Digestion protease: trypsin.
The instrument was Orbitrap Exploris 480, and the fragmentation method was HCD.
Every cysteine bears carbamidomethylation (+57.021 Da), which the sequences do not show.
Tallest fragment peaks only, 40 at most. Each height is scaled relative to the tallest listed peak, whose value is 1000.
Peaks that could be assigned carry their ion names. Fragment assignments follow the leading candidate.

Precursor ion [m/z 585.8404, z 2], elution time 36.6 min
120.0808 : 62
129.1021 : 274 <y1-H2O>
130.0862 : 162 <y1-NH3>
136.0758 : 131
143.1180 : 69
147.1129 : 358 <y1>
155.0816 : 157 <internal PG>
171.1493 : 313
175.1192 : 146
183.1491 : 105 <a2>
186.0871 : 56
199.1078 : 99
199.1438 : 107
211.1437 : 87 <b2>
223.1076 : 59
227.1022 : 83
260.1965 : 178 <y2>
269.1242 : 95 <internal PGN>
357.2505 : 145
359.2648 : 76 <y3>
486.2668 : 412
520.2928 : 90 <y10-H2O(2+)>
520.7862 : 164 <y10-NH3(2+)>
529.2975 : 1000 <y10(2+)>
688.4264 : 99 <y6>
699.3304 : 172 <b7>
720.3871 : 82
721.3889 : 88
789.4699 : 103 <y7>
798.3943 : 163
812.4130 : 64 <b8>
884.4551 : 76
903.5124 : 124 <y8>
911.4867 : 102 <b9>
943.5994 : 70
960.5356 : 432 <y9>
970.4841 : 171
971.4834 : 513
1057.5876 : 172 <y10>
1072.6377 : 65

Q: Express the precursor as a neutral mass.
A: 1169.666 Da, obtained as 2 × (m/z − 1.00728).

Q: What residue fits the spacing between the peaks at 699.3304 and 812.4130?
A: The observed gap, 113.0826, agrees with the residue mass of leucine or isoleucine (L/I), 113.0841.

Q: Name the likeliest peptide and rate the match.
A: IPGNTSEIVIK
Confidence: 99%
Close rivals: -

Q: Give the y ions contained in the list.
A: y1, y2, y3, y6, y7, y8, y9 and y10.

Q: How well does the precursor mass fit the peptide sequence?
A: Referenced to the computed m/z of 585.8401, the error is +0.6 ppm.

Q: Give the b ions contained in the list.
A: b2, b7, b8 and b9.